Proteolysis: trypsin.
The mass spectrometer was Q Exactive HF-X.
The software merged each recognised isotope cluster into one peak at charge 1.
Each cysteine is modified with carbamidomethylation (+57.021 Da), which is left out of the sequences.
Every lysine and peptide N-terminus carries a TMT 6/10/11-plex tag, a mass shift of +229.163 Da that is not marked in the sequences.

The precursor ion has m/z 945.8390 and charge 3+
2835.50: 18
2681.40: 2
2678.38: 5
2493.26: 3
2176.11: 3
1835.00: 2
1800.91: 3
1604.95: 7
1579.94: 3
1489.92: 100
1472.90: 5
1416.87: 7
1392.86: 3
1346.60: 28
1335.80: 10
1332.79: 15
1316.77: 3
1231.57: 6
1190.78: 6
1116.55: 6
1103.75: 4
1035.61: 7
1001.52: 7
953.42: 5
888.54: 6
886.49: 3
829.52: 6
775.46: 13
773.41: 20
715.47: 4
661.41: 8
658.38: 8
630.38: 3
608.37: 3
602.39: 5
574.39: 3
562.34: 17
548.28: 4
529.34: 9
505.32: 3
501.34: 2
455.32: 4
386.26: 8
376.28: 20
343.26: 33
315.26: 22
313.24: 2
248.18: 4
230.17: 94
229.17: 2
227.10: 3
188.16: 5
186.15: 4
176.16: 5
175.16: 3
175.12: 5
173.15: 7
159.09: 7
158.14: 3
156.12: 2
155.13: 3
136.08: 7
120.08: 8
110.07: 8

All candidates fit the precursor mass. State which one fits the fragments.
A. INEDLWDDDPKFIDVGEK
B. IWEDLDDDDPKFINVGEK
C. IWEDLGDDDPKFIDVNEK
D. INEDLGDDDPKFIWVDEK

B.

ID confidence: near certain
Marked peaks:
y9 1489.92
whole tag 230.17
b1 343.26
b9 1346.60
a1 315.26
b4 773.41
y1 376.28
precursor 2835.50
y3 562.34
y5 775.46
b2 529.34
Imm-F 120.08
b3 658.38
y4 661.41
b6 1001.52
y7 1035.61
y10 1604.95
Imm-W 159.09
b8 1231.57
y6 888.54
internal PKFIN 829.52
b7 1116.55
internal PKF 602.39
y9-NH3 1472.90
internal PK 455.32
internal PKFI 715.47
y8 1392.86
b11 1800.91
b5 886.49
y2 505.32
a3 630.38
y17 2493.26
y12 1835.00
a2 501.34